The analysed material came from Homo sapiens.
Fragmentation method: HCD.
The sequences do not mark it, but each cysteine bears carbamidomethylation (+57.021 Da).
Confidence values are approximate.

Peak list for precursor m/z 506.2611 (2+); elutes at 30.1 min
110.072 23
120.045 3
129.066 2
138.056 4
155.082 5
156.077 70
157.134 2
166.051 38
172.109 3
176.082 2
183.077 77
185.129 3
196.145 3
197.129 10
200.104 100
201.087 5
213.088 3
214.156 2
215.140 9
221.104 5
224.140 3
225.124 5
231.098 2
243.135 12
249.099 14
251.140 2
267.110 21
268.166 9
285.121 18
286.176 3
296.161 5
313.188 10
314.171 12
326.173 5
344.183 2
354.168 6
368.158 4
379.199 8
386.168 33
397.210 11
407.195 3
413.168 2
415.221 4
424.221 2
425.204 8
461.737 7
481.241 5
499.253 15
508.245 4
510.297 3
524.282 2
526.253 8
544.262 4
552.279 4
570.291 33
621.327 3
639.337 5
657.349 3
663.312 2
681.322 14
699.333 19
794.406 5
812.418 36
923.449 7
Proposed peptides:
* AQLEALTEH (confidence 0.99)
PTMs: none | Formula: C43H70N12O16 | Calculated mass: 1010.5033 Da | Matched intensity: 80% | Bonds covered: 7 of 8 | Protein match: Sulfotransferase 4A1 (SULT4A1, Q9BR01) | Residues: 221-229
What each peak is: 110.072 = imm(H); 156.077 = y1; 157.134 = internal AL-CO; 172.109 = a2; 183.077 = b2-NH3; 185.129 = internal AL; 197.129 = internal LT-H2O; 200.104 = b2; 201.087 = internal EA; 213.088 = internal TE-H2O; 215.140 = internal LT; 225.124 = internal LE-H2O; 231.098 = internal TE; 243.135 = internal LE; 267.110 = y2-H2O; 268.166 = internal ALT-H2O; 285.121 = y2; 286.176 = internal ALT; 296.161 = b3-NH3; 313.188 = b3; 314.171 = internal LEA; 326.173 = internal LTE-H2O; 344.183 = internal LTE; 368.158 = y3-H2O; 386.168 = y3; 415.221 = internal EALT; 424.221 = b4-H2O; 425.204 = b4-NH3; 461.737 = y8-H2O++; 481.241 = y4-H2O; 499.253 = y4; 552.279 = y5-H2O; 570.291 = y5; 681.322 = y6-H2O; 699.333 = y6; 794.406 = y7-H2O; 812.418 = y7; 923.449 = y8-NH3